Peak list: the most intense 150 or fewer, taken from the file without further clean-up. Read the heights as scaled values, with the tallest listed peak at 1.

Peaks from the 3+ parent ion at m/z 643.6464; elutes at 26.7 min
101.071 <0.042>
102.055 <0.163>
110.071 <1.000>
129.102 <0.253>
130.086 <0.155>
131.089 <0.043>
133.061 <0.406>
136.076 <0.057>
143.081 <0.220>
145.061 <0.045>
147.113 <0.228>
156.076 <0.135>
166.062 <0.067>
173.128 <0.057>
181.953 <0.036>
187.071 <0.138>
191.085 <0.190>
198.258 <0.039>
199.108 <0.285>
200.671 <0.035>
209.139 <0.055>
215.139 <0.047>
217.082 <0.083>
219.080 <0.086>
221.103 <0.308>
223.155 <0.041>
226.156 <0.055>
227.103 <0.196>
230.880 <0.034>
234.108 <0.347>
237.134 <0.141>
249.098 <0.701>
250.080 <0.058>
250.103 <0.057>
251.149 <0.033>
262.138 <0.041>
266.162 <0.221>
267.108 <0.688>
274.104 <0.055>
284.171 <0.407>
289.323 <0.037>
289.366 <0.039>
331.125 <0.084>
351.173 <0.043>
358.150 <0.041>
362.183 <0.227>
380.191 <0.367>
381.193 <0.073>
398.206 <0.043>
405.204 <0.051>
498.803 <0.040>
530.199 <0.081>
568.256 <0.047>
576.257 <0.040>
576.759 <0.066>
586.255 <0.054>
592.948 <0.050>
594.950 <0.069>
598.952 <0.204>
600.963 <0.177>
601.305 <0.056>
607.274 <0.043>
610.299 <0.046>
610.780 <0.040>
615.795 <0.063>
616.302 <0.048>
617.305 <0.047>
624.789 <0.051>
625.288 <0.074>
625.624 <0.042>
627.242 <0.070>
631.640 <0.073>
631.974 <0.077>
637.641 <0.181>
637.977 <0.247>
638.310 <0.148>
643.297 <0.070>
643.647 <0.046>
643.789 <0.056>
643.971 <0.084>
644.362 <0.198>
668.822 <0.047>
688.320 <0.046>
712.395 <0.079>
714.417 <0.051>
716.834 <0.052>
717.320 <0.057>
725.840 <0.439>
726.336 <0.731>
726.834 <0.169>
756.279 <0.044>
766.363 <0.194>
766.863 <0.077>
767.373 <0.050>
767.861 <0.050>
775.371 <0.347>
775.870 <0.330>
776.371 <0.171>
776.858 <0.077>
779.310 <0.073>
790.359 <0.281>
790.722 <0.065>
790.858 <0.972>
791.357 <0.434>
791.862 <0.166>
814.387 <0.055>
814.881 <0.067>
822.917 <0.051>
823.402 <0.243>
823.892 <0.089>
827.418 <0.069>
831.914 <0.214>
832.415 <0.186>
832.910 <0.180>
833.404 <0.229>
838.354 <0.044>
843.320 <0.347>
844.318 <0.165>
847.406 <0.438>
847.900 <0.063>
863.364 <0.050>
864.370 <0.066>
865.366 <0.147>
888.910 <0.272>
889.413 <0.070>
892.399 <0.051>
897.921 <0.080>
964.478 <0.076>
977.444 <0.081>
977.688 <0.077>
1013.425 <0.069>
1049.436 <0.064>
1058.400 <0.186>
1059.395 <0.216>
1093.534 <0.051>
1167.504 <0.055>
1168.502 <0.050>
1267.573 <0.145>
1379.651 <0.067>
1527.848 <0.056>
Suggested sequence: EHIVGYHEHDSLLDHK 99%
Mods: none | Explained intensity: 45% | Bonds covered: 10 of 15 | Protein match: Transcriptional regulator ATRX (ATRX, P46100) | Organism: Homo sapiens | Precursor neutral mass: 1927.917 Da | Order taken from the database: E1-H2, G5-Y6, S11-D14
Ions assigned: a1 = 102.055 | imm H = 110.071 | y1-H2O = 129.102 | y1-NH3 = 130.086 | y1-NH3 isotope = 131.089 | imm Y = 136.076 | y1 = 147.113 | b2-H2O = 249.098 | b2-H2O isotope = 250.103 | y2-H2O = 266.162 | b2 = 267.108 | y2 = 284.171 | internal GYH = 358.150 | b3-H2O = 362.183 | b3 = 380.191 | b3 isotope = 381.193 | y10^2 = 615.795 | y10^2 isotope = 616.302 | p-H2O^3 = 637.641 | p-H2O^3 isotope = 637.977 | p-H2O^3 2nd isotope = 638.310 | p^3 = 643.647 | y11-H2O^2 = 688.320 | y6 = 712.395 | y12-H2O^2 = 716.834 | y12-NH3^2 = 717.320 | y12^2 = 725.840 | y12^2 isotope = 726.336 | y12^2 2nd isotope = 726.834 | y13-H2O^2 = 766.363 | y13-H2O^2 isotope = 766.863 | y13^2 = 775.371 | y13^2 isotope = 775.870 | y13^2 2nd isotope = 776.371 | y14-NH3^2 = 823.402 | y7 = 827.418 | y14^2 = 831.914 | y14^2 isotope = 832.415 | y14^2 2nd isotope = 832.910 | y8 = 964.478 | y9 = 1093.534

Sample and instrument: Sampled organism(s): Homo sapiens. Sample details: method: Q Exactive, LC-MS/MS. The protease used was trypsin. How were the ions fragmented? By HCD.